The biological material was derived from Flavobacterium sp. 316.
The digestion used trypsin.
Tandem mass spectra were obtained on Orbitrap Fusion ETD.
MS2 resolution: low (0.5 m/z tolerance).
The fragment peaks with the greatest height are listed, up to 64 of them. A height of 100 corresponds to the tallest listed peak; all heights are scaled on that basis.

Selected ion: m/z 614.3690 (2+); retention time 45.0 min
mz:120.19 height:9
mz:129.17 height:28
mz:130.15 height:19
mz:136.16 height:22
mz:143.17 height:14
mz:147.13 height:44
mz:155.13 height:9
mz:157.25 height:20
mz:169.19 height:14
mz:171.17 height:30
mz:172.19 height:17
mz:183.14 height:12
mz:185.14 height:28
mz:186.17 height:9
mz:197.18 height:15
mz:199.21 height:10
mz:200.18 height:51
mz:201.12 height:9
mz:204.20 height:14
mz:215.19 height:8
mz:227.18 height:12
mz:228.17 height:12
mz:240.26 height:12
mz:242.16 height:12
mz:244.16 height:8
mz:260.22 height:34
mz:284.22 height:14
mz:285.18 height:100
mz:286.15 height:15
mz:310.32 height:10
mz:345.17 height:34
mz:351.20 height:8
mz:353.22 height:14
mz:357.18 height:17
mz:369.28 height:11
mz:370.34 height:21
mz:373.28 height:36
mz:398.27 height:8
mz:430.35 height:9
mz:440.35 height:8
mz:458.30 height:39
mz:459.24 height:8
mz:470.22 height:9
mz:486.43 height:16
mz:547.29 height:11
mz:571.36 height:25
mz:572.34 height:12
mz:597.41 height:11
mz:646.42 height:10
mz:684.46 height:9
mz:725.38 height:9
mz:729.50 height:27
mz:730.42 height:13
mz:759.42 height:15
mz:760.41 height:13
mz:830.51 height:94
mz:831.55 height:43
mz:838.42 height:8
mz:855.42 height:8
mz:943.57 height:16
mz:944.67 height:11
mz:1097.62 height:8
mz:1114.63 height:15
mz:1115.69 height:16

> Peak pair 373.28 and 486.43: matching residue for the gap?
With a residue mass of 113.08, leucine or isoleucine (L/I) matches the gap of 113.15.

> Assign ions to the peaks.
147.13 [y(1)]; 260.22 [y(2)]; 373.28 [y(3)]; 486.43 [y(4)]; 943.57 [y(9)]; 228.17 [b(2)]; 285.18 [b(3)]; 855.42 [b(9)]; 129.17 [y(1)-H2O]; 242.16 [y(2)-H2O]; 725.38 [b(8)-NH3]; 838.42 [b(9)-NH3]; 200.18 [a(2)]; 944.67 [y(9) 13C]

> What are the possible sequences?
NIGSEALGLLIK, probability 0.98

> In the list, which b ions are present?
b2, b3 and b9.